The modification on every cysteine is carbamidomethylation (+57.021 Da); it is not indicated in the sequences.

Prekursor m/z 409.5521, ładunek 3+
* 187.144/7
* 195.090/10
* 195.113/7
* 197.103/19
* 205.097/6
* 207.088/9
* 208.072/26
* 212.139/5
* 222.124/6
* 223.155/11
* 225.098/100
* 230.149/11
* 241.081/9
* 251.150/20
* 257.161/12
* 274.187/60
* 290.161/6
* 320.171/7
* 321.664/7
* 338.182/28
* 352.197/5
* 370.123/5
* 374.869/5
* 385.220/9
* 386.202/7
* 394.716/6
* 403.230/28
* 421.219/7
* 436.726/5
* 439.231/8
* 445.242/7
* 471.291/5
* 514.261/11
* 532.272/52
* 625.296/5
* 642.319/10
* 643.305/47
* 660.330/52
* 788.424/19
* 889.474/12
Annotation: 274.187 is y2; 403.230 is y3; 532.272 is y4; 660.330 is y5; 788.424 is y6; 394.716 is y6^2; 889.474 is y7; 445.242 is y7^2; 225.098 is b2; 338.182 is b3; 439.231 is b4; 257.161 is y2-NH3; 385.220 is y3-H2O; 386.202 is y3-NH3; 514.261 is y4-H2O; 642.319 is y5-H2O; 643.305 is y5-NH3; 321.664 is y5-H2O^2; 436.726 is y7-NH3^2; 207.088 is b2-H2O; 320.171 is b3-H2O; 421.219 is b4-H2O; 197.103 is a2; 212.139 is int. TK-H2O; 223.155 is int. HL-CO; 230.149 is int. TK; 251.150 is int. HL; 352.197 is int. HLT; 471.291 is int. LTKQ
Matches:
  SHLTKQEEVR 0.90
Modified residues: none
Elemental formula: C51H87N17O18
Calculated mass: 1225.6415 Da
Error: -5.7 ppm
Explained intensity: 86%
Bond coverage: 7 of 9
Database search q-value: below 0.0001
Order not shown by the fragments: S1-H2, V9-R10

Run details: Sample from Leishmania mexicana MHOM/GT/2001/U1103. Promastigotes extracted with 1% octylglucoside, then 1M NaCl; flagellar skeletons purified by sucrose gradient centrifugation; FASP tryptic digestion; LC-MS/MS on Q Exactive; label-free quantitation (SINQ). The sample: strain: MHOM/GT/2001/U1103 Cas9 T7; material: flagellar skeletons (axonemes) of promastigotes; genotype: parental (Cas9 T7); extract: detergent- and salt-insoluble flagellar skeleton fraction. The enzyme used for digestion was trypsin. Run on Q Exactive, fragmented with HCD.